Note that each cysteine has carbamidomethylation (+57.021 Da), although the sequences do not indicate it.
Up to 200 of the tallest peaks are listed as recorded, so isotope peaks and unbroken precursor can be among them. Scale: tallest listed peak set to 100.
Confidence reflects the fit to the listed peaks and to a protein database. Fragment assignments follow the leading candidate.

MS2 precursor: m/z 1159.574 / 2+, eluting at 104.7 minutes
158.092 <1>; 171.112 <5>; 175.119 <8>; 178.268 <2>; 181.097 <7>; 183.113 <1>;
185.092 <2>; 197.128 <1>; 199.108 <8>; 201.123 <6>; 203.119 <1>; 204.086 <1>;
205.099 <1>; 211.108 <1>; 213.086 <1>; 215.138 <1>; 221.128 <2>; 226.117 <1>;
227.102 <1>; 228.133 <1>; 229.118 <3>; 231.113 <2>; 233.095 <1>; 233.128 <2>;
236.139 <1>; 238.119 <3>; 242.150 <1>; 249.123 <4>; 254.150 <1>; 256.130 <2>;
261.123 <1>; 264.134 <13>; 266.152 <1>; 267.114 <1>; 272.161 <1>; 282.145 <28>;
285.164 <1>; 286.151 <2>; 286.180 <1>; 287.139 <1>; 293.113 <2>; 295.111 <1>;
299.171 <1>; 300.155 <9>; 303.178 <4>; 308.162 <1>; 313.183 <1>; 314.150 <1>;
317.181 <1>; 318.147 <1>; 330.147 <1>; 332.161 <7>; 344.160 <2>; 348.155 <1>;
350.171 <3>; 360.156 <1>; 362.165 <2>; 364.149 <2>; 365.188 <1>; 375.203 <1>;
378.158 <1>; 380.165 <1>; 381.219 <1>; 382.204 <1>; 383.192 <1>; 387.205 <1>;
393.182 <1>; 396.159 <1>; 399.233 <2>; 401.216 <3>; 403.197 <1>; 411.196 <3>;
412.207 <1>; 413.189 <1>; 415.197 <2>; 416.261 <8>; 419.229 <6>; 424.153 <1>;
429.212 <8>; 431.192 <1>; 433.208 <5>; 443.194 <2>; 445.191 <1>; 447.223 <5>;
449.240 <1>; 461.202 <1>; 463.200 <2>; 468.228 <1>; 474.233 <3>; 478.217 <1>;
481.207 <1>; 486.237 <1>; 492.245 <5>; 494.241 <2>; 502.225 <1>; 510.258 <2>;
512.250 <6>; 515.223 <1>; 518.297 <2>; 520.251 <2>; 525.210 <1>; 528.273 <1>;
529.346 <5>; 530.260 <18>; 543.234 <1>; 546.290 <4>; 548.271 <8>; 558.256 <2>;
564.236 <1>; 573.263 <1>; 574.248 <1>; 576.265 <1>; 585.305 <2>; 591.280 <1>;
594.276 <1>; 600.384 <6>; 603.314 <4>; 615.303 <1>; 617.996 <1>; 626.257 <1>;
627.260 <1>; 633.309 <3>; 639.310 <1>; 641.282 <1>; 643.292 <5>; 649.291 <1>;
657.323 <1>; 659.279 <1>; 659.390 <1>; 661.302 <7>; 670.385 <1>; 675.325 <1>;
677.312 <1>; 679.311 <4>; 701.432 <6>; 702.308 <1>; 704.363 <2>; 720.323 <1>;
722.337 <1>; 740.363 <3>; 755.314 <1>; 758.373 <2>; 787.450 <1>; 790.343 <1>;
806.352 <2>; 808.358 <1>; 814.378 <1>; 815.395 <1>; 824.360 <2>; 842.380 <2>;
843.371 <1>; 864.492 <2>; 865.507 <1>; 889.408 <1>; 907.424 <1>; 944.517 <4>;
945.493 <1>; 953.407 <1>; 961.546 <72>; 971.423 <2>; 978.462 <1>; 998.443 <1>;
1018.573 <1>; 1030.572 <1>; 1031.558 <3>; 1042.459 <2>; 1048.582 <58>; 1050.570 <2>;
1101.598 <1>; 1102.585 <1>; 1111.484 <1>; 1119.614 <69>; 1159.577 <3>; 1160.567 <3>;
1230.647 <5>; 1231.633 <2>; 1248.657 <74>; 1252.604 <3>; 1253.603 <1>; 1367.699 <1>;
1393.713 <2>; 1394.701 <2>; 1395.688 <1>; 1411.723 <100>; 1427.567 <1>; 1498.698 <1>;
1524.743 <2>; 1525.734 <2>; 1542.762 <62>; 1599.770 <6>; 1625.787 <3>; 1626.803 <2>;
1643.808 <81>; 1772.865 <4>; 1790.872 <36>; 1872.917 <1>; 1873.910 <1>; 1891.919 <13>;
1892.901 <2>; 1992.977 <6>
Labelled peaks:
1411.723	y12+
1643.808	y14+
1248.657	y11+
961.546	y8+
1119.614	y10+
1542.762	y13+
1048.582	y9+
1790.872	y15+
282.145	internal PTT-H2O
1891.919	y16+
300.155	internal PTT
199.108	internal PT
548.271	internal PTTFT
175.119	y1+
416.261	y3+
332.161	internal TTF-H2O
181.097	internal PT-H2O
701.432	y6+
600.384	y5+
1992.977	y17+
201.123	a2+
529.346	y4+
1230.647	y11-H2O+
447.223	internal PTTF
171.112	internal PT-CO
433.208	internal PYTA
679.311	internal PTTFTM
546.290	internal PYTAL
303.178	y2+
944.517	y8-NH3+
249.123	internal TF
1772.865	y15-H2O+
1625.787	y14-H2O+
1159.577	precursor++
1031.558	y9-NH3+
229.118	b2+
350.171	internal TTF
238.119	internal ASP-H2O
1626.803	y14-H2O+ isotope
1393.713	y12-H2O+
1231.633	y11-NH3+
221.128	internal TF-CO
510.258	b5-H2O+
758.373	b7-H2O+
1525.734	y13-NH3+
231.113	internal TF-H2O
364.149	internal YEA
293.113	internal YE
1524.743	y13-H2O+
399.233	y3-NH3+
286.151	y2-NH3+
864.492	y7+
185.092	internal SP
233.128	internal PY-CO
256.130	internal ASP
261.123	internal PY
907.424	b8+
1102.585	y10-NH3+
233.095	internal TM
657.323	b6-H2O+
1030.572	y9-H2O+
295.111	internal MY
1101.598	y10-H2O+
380.165	internal FTM
242.150	internal LQ
211.108	b2-H2O+
197.128	internal VP
205.099	internal TM-CO
889.408	b8-H2O+
267.114	internal MY-CO
424.153	internal MYE
449.240	internal YTAL
330.147	internal SPY-H2O
396.159	internal TMY
348.155	internal SPY
308.162	b3-H2O+
158.092	y1-NH3+
Candidate: EVPTTFTMYEASPYTALLQR
Estimated confidence: 99%
Mods: none
Chemical formula: C105H160N24O33S
Theoretical neutral mass: 2317.1300 Da
Share of listed intensity explained: 78%
Backbone bonds with an ion: 18 of 19
Measured neutral mass: 2317.133 Da
Residues the ladder does not order: E1-V2

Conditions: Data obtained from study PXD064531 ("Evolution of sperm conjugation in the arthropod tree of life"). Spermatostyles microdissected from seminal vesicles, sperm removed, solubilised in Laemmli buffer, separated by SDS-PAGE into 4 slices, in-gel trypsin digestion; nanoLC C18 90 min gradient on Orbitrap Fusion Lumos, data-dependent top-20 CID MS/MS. The sample: organism: Cuerna striata; material: spermatostyles (pooled from several males); extract: SDS-PAGE gel slice, in-gel tryptic digest; fraction: gel slice 2. Protein cleavage by trypsin. MS instrument: Orbitrap Fusion Lumos.